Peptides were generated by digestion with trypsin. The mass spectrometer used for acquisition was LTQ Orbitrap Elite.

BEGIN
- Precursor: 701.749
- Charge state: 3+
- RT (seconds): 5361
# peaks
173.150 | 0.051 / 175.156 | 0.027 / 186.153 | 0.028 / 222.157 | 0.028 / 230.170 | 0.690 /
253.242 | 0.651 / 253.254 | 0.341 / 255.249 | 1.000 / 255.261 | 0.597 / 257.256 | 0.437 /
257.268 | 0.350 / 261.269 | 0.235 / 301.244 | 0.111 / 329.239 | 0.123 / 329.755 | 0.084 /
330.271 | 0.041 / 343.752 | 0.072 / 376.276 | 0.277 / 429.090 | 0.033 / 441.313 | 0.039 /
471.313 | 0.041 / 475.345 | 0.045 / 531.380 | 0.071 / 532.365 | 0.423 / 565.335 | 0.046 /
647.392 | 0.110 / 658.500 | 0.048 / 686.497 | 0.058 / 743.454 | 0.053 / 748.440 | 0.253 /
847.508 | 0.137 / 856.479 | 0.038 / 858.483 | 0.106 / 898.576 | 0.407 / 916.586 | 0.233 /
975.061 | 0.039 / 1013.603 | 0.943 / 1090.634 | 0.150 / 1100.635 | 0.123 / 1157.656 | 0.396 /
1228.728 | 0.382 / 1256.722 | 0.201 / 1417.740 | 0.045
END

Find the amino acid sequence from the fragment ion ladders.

Converting the precursor at m/z 701.749 (3+) to neutral mass gives 2102.225 Da.

y ions in order from the C-terminus, measured from water plus a proton (19.018):
y1 376.276: +357.258 = K(+229.16)
y2 475.345: +99.069 = V
y3 532.365: +57.020 = G
y4 647.392: +115.027 = D
y5 748.440: +101.048 = T
y6 847.508: +99.068 = V
y ion 1090.634: +243.126 = a gap consistent with R + S
y ion 1417.740: +327.106 = a gap, not read here
Last y -> MH+ (whole peptide): 685.49 = a gap consistent with K(+229.16) + V, after taking off the terminal +229.16

b ions, from the N-terminus, starting at a proton (1.007):
b1 329.239: +328.232 = V with the terminal +229.16
b2 686.497: +357.258 = K(+229.16)
b4 898.576: +212.079 = a gap consistent with D + P
b5 1013.603: +115.027 = a mass that would fit D
b6 1100.635: +87.032 = S
b7 1157.656: +57.021 = G
b8 1256.722: +99.066 = V

Combined: (tmt)-VK(tmt)<gap 212.079><gap 115.027>SGVVTDGVK(tmt). These steps give only the mass of each gap.

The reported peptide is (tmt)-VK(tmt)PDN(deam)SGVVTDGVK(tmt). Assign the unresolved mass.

212.079 Da is PD, whose residues add up to 212.080.
115.027 Da is N(deam), whose residues add up to 115.027.
Whole peptide: calculated 2102.219 Da, measured 2102.225.

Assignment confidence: secure, 99%
Ions assigned: 230.170: intact tag; 301.244: a1; 329.239: b1; 343.752: b2^2+; 376.276: y1; 475.345: y2; 532.365: y3; 647.392: y4; 658.500: a2; 686.497: b2; 748.440: y5; 847.508: y6; 898.576: b4; 1013.603: b5; 1090.634: y9; 1100.635: b6; 1157.656: b7; 1228.728: a8; 1256.722: b8; 1417.740: y12